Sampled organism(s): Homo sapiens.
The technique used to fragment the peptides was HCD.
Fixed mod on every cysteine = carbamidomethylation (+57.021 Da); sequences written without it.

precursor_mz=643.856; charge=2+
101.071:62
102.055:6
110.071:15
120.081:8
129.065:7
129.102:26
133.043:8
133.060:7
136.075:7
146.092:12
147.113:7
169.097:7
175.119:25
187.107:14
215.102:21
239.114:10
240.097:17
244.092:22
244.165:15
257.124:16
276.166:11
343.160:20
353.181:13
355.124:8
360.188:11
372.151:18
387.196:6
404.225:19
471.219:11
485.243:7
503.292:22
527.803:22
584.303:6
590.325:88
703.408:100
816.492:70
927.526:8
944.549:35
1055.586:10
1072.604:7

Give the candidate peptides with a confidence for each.
VDQQLLSVQTR
Conf.: 99%

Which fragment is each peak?
- imm(Q), 101.071
- y(1), 175.119
- a(2), 187.107
- b(2), 215.102
- int DQ, 244.092
- int QQ, 257.124
- y(2), 276.166
- b(3), 343.160
- int DQQ, 372.151
- y(3)-NH3, 387.196
- y(3), 404.225
- b(4), 471.219
- y(4), 503.292
- y(9)-H2O^2, 527.803
- b(5), 584.303
- y(5), 590.325
- y(6), 703.408
- y(7), 816.492
- y(8)-NH3, 927.526
- y(8), 944.549
- y(9)-NH3, 1055.586
- y(9), 1072.604

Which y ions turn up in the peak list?
y1, y2, y3, y4, y5, y6, y7, y8 and y9.

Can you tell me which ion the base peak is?
The ion observed at m/z 703.408 is y(6). It represents the last 6 residues (LSVQTR), charge 1+.

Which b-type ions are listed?
b2, b3, b4 and b5.

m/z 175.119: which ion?
The ion y(1) gives the peak at m/z 175.119; it corresponds to the last residue (R), charge 1+.